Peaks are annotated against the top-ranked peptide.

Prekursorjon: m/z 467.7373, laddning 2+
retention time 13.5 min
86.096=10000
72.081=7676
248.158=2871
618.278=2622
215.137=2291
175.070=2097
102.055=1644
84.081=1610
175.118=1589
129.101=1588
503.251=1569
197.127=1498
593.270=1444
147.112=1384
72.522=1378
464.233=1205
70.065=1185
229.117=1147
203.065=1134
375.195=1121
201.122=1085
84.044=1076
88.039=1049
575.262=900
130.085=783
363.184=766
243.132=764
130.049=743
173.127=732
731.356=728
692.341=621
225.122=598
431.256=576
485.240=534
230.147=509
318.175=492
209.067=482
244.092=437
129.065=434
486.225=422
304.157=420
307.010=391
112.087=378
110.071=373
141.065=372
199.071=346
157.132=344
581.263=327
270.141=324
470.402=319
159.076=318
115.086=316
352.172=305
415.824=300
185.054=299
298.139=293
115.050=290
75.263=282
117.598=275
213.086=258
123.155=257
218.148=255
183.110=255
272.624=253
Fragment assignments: immonium V at 72.08; immonium E-H2O at 84.04; immonium K-NH3 at 84.08; immonium L/I at 86.10; immonium D at 88.04; a1 at 102.06; y1-H2O at 129.10; y1-NH3 at 130.09; y1 at 147.11; int VE-CO at 201.12; a2 at 215.14; b2-H2O at 225.12; int VE at 229.12; y2-H2O at 230.15; b2 at 243.13; y2 at 248.16; y3 at 363.18; y4 at 464.23; y5-H2O at 575.26; y5 at 593.27; y6 at 692.34
Sequence: ELVETDTK
Conf.: 99%
Alternatives: none in contention
Modified residues: none
Theoretical neutral mass: 933.4655 Da
Cleavages seen: 6 of 7
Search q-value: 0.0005
Protein: DNA polymerase III subunit alpha (dnaE, A0A0K2GC83)
Protein positions: 487-494
Observed mass: 933.460 Da
Order taken from the database: E1-L2

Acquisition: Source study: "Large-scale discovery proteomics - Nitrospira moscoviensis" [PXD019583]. The sample material stems from Nitrospira moscoviensis. Recorded for this sample: run type: fraction series; strain: M-1; genome: NZ_CP011801.1; material: cells; medium: NOB mineral salts medium with nitrite; setting: membrane bioreactor, steady state; extract: soluble protein fraction, high pH reversed-phase fractionated; fraction: high pH fraction 1. Proteolytic enzyme: trypsin. Run on Q Exactive.